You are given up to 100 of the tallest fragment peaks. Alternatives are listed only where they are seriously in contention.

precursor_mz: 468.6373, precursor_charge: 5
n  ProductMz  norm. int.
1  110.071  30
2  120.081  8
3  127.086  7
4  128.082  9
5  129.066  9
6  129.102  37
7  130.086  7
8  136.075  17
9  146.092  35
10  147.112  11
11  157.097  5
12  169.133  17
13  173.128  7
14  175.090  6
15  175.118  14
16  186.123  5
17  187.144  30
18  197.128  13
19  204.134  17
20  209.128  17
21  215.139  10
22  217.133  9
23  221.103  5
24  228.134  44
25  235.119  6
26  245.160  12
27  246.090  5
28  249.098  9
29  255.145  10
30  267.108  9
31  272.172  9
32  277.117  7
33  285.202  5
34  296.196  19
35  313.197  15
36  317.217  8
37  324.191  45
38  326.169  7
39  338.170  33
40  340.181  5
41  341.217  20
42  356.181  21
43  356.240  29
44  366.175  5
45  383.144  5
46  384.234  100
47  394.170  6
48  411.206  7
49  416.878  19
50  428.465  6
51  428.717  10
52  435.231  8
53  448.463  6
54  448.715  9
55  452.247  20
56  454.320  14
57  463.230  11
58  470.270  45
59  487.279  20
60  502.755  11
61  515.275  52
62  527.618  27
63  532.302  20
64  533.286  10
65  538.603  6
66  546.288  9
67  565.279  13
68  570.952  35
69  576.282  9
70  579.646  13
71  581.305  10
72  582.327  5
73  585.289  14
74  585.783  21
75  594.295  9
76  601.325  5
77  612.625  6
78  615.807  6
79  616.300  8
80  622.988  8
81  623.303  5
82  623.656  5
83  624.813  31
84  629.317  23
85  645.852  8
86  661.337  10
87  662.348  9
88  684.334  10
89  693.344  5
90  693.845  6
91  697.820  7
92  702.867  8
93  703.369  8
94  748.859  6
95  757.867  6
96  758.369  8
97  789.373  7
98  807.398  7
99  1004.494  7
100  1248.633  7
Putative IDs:
1. RGVAMNPVEHPFGGGNHQHIGK, probability 0.99
Modifications: none | Elemental formula: C101H155N35O28S | Mass error: -0.0 ppm | Backbone bonds with an ion: 13 of 21 | Protein match: Large ribosomal subunit protein uL2 (RPL8, P62917) | Taxon: Homo sapiens
Fragment annotation:
110.07	imm H
120.08	imm F
129.10	y1-H2O
130.09	y1-NH3
147.11	y1
186.12	y2-H2O
204.13	y2
228.13	internal-GVA
285.20	a3
313.20	b3
317.22	y3
326.17	internal-PVE
356.24	a4
366.18	internal-VEH
384.23	b4
416.88	y12+++
463.23	internal-PVEH
487.28	a5
502.76	y10++
515.28	b5
538.60	y15+++
570.95	y16+++
576.28	y11++
601.33	a6
616.30	y12-NH3++
624.81	y12++
629.32	b6
693.34	y13++
693.85	y13++ isotope
748.86	y14-H2O++
757.87	y14++
758.37	y14++ isotope
807.40	y15++
1004.49	y10

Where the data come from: Origin (species): Homo sapiens. Tandem mass spectra were obtained by HCD.